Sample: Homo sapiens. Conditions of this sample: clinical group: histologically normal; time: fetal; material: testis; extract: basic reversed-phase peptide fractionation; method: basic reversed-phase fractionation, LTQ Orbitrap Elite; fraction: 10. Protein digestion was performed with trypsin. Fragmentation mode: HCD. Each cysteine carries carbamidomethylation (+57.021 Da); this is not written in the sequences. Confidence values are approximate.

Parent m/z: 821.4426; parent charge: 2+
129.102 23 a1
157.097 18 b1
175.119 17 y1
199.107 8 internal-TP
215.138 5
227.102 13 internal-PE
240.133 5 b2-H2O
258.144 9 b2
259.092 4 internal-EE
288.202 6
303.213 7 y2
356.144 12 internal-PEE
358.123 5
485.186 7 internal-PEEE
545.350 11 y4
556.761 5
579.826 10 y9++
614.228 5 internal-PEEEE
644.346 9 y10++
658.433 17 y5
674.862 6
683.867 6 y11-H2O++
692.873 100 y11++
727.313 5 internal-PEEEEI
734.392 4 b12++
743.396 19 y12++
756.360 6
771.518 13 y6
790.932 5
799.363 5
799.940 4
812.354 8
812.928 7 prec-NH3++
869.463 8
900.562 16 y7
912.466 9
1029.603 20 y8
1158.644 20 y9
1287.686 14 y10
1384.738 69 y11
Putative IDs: {"(carb)-LTPEEEEILNKKR": "near certain"}
PTMs: carbamylation on the N-terminus; Mass error: -1.6 ppm; Cleavages seen: 11 of 12; Neutral mass: 1640.871 Da; Order not fixed by the main ion series: N10-K11